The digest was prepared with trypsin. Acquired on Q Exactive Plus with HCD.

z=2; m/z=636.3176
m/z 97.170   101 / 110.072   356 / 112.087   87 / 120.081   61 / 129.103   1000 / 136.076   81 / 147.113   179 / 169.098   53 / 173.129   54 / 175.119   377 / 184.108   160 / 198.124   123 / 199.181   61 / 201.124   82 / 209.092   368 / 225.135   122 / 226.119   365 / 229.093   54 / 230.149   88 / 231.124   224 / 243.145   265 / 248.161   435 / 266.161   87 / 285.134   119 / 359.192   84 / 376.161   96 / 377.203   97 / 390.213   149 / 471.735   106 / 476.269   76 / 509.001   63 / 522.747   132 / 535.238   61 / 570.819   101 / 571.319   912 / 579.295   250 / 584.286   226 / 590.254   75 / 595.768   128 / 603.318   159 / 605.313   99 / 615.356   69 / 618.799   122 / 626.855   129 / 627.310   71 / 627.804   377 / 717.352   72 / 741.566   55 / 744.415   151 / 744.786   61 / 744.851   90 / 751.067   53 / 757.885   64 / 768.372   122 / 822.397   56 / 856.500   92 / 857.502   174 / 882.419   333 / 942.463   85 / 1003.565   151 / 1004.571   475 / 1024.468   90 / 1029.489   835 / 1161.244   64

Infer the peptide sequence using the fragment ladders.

The precursor appears at m/z 636.3176 with charge 2+; its neutral mass is 1270.621 Da.

With water plus a proton (19.018) as the starting point, the y ladder from the C-terminus reads:
y1 147.113: +128.095 = K
y2 248.161: +101.048 = T
y3 377.203: +129.042 = E
y4 476.269: +99.066 = V
y5 605.313: +129.044 = E
y6 768.372: +163.059 = Y
y7 882.419: +114.047 = N
y8 1029.489: +147.070 = F
Last y ion to whole peptide (MH+): 242.14 = a gap consistent with E + L/I, or K + N

b series, reading in from the N-terminus, initial value a proton (1.007):
b2 243.145: +242.138 = a gap consistent with E + L/I, or K + N
b3 390.213: +147.068 = F
b 1024.468: +634.255 = a gap (residues unknown)
Gap between the last b ion and the whole peptide (MH+, less water): 229.15 = a gap consistent with K + T

Partial sequence: [242.138 Da]FNYEVETK.

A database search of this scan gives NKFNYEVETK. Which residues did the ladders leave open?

The gap of 242.138 is NK, calculated 242.138.
Whole peptide: calculated 1270.619 Da, measured 1270.621.

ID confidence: 99%
Fragment annotation: imm F = 120.081 | y1-18 = 129.103 | imm Y = 136.076 | y1 = 147.113 | b2-18 = 225.135 | b2-17 = 226.119 | y2-18 = 230.149 | b2 = 243.145 | y2 = 248.161 | y3-18 = 359.192 | y3 = 377.203 | b3 = 390.213 | y4 = 476.269 | y9^2+ = 579.295 | y5 = 605.313 | prec-18^2+ = 627.310 | prec-17^2+ = 627.804 | y6 = 768.372 | y7 = 882.419 | b8 = 1024.468 | y8 = 1029.489